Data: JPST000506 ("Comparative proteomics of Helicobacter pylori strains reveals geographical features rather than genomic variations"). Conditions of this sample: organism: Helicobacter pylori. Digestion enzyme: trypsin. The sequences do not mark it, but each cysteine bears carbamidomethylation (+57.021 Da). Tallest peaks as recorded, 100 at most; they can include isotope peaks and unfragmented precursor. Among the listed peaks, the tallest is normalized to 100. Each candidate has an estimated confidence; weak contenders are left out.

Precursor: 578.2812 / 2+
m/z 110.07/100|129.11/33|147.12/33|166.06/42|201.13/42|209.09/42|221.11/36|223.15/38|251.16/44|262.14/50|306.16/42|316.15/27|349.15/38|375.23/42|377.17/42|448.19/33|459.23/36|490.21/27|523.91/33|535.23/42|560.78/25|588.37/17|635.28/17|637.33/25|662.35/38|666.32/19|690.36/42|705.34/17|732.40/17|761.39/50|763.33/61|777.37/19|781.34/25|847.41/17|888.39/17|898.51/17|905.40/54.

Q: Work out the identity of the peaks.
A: {"262.14": "y_2 +DK", "375.23": "y_3 +L", "690.36": "y_6 +SLD", "761.39": "y_7 +A", "666.32": "b_6", "781.34": "b_7 +D", "448.19": "b_4-H2O", "535.23": "b_5-H2O", "763.33": "b_7-H2O", "316.15": "int SLD", "110.07": "immonium H"}

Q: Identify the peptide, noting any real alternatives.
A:
1. EQHASLDLDK [95%]

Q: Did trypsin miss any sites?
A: The peptide contains none.

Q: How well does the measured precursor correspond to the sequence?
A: The theoretical value, m/z 578.2857, yields a relative error of -7.7 ppm.

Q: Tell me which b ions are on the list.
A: b6 and b7.

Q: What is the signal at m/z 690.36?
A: The ion y_6 accounts for m/z 690.36: the last 6 residues (SLDLDK), charge 1+.